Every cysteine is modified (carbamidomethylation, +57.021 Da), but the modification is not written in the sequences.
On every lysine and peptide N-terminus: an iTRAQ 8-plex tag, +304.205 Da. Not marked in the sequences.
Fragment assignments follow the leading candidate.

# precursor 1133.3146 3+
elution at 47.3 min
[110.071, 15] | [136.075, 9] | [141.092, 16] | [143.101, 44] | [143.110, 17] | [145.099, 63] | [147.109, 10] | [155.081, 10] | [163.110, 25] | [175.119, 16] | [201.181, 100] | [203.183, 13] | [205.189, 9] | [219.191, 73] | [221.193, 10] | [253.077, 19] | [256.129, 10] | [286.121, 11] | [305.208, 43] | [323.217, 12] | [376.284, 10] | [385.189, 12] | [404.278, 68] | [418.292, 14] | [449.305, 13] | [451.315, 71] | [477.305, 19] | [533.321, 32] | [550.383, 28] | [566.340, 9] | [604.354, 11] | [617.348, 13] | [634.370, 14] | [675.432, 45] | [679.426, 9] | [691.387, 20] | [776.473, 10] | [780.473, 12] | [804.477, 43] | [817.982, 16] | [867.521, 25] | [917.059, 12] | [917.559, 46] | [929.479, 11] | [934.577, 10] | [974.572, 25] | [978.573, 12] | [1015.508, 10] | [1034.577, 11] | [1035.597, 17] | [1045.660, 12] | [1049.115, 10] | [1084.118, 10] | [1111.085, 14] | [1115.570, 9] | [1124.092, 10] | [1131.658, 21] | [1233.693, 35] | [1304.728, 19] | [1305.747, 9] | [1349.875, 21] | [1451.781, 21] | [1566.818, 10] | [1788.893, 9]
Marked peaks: y1 +K (451.32); y2 +V (550.38); y3 +E (679.43); y4 +T (780.47); y6 +PT (978.57); y7 +G (1035.60); y9 +PT (1233.69); y9++ (617.35); y10 +A (1304.73); y11 +F (1451.78); b1 +V (404.28); b2 +E (533.32); b3 +T (634.37); b4 +G (691.39); b5 +I (804.48); b6 +L (917.56); b7 +K (1349.88); b7++ (675.43); b10++ +PGM (817.98); b11++ +V (867.52); b12++ +V (917.06); b16++ (1131.66); a1 (376.28); a5 (776.47); int PG (155.08); int PTG (256.13); int PGM (286.12); int PGMV (385.19)
Candidate: VETGILKPGMVVNFAPTGPTTEVK
Posterior probability: 99%
Runners-up: none close
Modifications: only the fixed ones
Chemical formula: C133[13C]21H257N36[15N]3O43S
Calculated mass: 3396.9459 Da
Backbone bonds with an ion: 20 of 23
Organism: Penaeus vannamei
Neutral mass: 3396.922 Da
Order not shown by the fragments: P8-M10, P19-T20

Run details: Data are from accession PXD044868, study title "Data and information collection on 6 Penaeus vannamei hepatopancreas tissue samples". The biological source of the sample is Penaeus vannamei. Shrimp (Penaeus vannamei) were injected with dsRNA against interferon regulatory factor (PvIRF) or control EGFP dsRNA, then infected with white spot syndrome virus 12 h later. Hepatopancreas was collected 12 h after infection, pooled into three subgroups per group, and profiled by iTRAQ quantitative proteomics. Recorded for this sample: material: hepatopancreas; treatment: white spot syndrome virus infection; time: 12 h post infection. The protease used was trypsin. Instrument | Q Exactive HF.